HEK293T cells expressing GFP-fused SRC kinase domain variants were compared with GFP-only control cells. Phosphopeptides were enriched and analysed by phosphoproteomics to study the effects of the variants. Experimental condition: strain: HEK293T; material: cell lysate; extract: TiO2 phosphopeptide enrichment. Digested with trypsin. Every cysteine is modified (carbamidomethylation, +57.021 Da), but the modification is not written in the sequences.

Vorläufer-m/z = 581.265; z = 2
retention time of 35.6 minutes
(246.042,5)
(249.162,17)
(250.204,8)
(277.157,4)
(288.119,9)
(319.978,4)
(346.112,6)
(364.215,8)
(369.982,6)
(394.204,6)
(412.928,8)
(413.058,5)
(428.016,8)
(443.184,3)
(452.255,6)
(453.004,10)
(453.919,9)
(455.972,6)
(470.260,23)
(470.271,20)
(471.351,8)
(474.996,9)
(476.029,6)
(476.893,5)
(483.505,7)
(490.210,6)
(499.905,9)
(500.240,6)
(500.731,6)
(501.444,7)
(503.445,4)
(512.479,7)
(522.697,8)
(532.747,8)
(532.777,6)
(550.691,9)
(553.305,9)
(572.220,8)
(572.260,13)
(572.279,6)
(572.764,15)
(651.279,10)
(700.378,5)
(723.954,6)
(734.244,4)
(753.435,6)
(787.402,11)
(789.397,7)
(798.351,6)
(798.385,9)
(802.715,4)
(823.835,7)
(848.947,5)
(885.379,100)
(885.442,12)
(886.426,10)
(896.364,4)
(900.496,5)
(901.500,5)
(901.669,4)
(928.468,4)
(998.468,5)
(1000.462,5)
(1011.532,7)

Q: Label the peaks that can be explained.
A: 249.162 = a(2), 277.157 = b(2), 394.204 = y(7)-H3PO4(2+), 452.255 = y(4)-H2O, 470.260 = y(4), 553.305 = y(5)-H3PO4, 572.260 = precursor-H2O(2+), 572.764 = precursor-NH3(2+), 651.279 = y(5), 700.378 = y(6)-H3PO4, 787.402 = y(7)-H3PO4, 798.351 = y(6), 885.379 = y(7), 900.496 = y(8)-H3PO4, 901.500 = y(8)-H3PO4 M+1, 998.468 = y(8)

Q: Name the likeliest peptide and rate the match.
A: YLSFT(ph)PPEK [0.99]

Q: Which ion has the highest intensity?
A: m/z 885.379 = y(7); the last 7 residues (SFTPPEK), charge 1+.

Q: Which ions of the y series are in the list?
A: y4, y5, y6, y7 and y8.

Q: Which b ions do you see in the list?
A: b2.